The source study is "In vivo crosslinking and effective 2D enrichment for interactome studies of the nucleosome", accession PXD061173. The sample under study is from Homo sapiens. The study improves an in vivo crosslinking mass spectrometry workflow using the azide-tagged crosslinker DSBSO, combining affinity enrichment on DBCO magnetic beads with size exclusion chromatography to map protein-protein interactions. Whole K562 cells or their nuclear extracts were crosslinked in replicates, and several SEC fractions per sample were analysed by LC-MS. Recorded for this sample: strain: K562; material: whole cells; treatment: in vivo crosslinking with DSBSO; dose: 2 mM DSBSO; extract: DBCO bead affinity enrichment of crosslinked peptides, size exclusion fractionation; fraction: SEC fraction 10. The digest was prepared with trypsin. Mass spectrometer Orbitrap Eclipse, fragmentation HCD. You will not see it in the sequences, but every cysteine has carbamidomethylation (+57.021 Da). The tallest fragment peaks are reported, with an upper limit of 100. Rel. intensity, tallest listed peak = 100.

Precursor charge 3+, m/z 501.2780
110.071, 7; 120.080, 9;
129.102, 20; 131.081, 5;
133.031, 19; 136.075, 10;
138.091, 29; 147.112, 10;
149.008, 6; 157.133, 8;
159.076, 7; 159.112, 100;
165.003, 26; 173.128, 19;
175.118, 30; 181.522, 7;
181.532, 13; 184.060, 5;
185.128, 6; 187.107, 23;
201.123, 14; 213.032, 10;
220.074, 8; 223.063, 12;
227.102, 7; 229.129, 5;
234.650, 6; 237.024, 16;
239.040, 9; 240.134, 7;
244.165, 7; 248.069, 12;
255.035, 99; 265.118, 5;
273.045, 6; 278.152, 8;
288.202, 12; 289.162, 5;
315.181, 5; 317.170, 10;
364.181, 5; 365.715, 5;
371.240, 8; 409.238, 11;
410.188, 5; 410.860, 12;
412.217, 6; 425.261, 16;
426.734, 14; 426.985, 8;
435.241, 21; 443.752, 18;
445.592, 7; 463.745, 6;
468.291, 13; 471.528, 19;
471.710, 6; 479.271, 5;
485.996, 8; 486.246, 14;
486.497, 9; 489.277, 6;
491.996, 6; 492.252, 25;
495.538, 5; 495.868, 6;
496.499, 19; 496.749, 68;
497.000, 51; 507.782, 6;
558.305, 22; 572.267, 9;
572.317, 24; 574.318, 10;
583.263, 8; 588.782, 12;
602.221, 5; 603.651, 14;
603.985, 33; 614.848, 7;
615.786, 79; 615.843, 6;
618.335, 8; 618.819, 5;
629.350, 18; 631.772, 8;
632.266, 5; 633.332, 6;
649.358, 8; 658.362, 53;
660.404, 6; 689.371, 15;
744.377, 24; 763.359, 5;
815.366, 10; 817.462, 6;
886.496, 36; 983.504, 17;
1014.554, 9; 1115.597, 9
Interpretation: SVSLTGAPESVQKAK
Probability: 99%
PTMs: none | Elemental formula: C64H112N18O23 | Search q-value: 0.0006 | Protein: Far upstream element-binding protein 2 (KHSRP, Q92945) | Protein's organism: Homo sapiens
Ions assigned: 159.11 -> a(2); 658.36 -> y(13)++; 886.50 -> y(8); 187.11 -> b(2); 558.31 -> y(11)++; 435.24 -> y(8)-NH3++; 129.10 -> y(1)-H2O; 443.75 -> y(8)++; 201.12 -> y(2)-NH3; 147.11 -> y(1); 1115.60 -> y(11); 1014.55 -> y(10); 649.36 -> y(13)-H2O++; 614.85 -> y(12)++; 507.78 -> y(10)++; 660.40 -> y(6); 479.27 -> y(9)++